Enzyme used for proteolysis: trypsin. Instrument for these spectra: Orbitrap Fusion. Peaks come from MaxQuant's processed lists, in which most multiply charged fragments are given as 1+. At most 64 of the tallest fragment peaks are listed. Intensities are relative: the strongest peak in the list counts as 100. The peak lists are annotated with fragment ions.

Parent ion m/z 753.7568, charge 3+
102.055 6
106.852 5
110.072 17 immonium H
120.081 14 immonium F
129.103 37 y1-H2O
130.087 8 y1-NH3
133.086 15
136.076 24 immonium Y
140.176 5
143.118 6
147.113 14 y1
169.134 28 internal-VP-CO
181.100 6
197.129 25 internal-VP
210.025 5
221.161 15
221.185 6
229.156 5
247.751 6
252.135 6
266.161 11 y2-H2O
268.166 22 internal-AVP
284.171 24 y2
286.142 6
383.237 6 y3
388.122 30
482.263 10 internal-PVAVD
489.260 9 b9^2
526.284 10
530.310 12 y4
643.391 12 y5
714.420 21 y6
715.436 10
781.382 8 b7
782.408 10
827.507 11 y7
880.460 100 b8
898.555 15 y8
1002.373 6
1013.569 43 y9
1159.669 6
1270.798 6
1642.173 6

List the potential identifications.
1. YGYKPTAVPVAVDALAIFVHK [0.99]

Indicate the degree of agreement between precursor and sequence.
The error is +1.0 ppm, given a calculated m/z of 753.7561.

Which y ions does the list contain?
y1, y2, y3, y4, y5, y6, y7, y8 and y9.